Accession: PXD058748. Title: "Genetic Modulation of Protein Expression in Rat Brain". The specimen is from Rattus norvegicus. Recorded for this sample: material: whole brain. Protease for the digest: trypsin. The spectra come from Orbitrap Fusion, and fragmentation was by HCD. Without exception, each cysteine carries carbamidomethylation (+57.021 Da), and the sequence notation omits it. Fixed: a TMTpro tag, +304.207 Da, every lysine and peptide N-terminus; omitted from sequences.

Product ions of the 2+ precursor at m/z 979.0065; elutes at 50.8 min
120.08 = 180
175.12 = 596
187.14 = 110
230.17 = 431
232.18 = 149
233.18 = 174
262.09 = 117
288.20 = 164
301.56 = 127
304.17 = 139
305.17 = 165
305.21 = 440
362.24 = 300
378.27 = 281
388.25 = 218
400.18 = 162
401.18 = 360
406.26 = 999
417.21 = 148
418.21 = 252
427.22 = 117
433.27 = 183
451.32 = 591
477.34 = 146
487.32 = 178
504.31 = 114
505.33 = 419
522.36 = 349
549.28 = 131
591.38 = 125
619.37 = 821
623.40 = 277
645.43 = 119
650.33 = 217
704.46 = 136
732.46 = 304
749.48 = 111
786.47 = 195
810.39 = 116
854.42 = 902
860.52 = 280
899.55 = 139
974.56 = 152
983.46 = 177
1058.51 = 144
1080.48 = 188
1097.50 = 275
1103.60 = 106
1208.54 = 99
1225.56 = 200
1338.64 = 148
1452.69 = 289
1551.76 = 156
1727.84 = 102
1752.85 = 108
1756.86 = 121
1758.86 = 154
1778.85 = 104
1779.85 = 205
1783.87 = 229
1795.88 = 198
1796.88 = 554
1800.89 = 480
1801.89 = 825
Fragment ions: [(175.12, "y1 +R"), (288.20, "y2 +I"), (549.28, "y4 +CT"), (650.33, "y5 +T"), (854.42, "y7 +GF"), (983.46, "y8 +E"), (1097.50, "y9 +N"), (1225.56, "y10 +Q"), (1338.64, "y11 +L"), (1452.69, "y12 +N"), (1551.76, "y13 +V"), (406.26, "b1 +T"), (505.33, "b2 +V"), (619.37, "b3 +N"), (732.46, "b4 +L"), (860.52, "b5 +Q"), (974.56, "b6 +N"), (1103.60, "b7 +E"), (1080.48, "y9-NH3"), (1208.54, "y10-NH3"), (487.32, "b2-H2O"), (378.27, "a1"), (477.34, "a2"), (591.38, "a3"), (704.46, "a4"), (262.09, "TC internal"), (120.08, "imm(F)"), (305.21, "whole tag")]
Rank 1: TVNLQNEGFTCTIR [near certain, 99%]
Modifications: only the fixed ones
Theoretical neutral mass: 1956.0060 Da
Precursor error: -3.8 ppm
Share of listed intensity explained: 50%
Backbone bonds with an ion: 11 of 13
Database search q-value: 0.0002
Source protein: Teneurin transmembrane protein 4 (Tenm4, A0ABK0LJN5)
Protein positions: 2138-2151
Taxon: Rattus norvegicus
Observed mass: 1955.998 Da